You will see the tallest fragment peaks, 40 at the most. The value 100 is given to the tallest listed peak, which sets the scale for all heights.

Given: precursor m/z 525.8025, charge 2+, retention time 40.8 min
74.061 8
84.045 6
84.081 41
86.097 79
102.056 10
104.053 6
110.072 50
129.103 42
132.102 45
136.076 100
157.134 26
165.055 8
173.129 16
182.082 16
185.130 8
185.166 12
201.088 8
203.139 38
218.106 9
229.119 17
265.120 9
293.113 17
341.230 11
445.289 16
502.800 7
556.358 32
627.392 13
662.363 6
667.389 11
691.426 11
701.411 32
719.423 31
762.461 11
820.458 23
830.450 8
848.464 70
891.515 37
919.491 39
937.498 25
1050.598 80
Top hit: ALRSKYEAL
Confidence: high
Competing matches: nothing close
PTMs: none; Formula: C47H79N13O14; Theoretical neutral mass: 1049.5869 Da; Backbone bonds with an ion: 6 of 8; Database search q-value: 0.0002; Neutral mass: 1049.590 Da
Ions assigned: 84.045 [immonium E-H2O], 84.081 [immonium K-NH3], 86.097 [immonium L/I], 102.056 [immonium E], 132.102 [y1+], 136.076 [immonium Y], 157.134 [a2+], 185.130 [b2+], 201.088 [EA internal], 203.139 [y2+], 265.120 [YE-CO internal], 293.113 [YE internal], 341.230 [b3+], 556.358 [b5+], 691.426 [a6+], 701.411 [b6-H2O+], 719.423 [b6+], 830.450 [b7-H2O+], 848.464 [b7+], 1050.598 [p+]

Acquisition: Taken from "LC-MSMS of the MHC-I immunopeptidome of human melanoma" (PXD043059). Sample from Homo sapiens. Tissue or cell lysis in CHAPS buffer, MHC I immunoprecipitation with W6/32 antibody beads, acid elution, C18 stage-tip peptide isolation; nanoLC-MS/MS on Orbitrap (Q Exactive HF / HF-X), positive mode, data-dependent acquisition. The sample: extract: MHC class I immunoprecipitated peptides. Was there a digestion step? No, the peptides were measured without protease treatment.